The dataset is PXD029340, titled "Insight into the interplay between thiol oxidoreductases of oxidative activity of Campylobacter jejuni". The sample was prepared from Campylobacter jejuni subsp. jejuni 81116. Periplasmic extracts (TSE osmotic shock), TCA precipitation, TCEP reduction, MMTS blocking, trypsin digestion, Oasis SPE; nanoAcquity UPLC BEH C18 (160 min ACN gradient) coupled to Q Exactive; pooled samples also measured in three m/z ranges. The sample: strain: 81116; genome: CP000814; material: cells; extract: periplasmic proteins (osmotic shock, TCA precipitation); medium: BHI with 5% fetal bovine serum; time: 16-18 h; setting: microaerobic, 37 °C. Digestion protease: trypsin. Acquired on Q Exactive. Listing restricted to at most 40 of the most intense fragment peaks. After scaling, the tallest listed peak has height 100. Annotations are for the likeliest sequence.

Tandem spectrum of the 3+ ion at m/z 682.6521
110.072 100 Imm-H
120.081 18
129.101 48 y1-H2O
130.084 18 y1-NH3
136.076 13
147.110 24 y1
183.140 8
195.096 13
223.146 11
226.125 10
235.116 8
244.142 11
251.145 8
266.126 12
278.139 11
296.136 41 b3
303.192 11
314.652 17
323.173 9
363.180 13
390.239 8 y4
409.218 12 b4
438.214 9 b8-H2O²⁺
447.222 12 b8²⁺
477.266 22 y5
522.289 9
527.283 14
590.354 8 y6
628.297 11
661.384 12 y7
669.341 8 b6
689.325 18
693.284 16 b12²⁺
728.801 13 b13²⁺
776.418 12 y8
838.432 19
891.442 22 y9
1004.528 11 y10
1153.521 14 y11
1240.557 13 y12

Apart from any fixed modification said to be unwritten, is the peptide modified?
Yes. Modification(s): oxidation on M6 and methylthio (MMTS) blocking on C9.

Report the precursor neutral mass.
M = (m/z − 1.00728) × 3 = 2044.934 Da.

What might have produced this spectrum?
{"TGHILM(+15.99)HSC(+45.99)LDDAISSGVK": "firm"}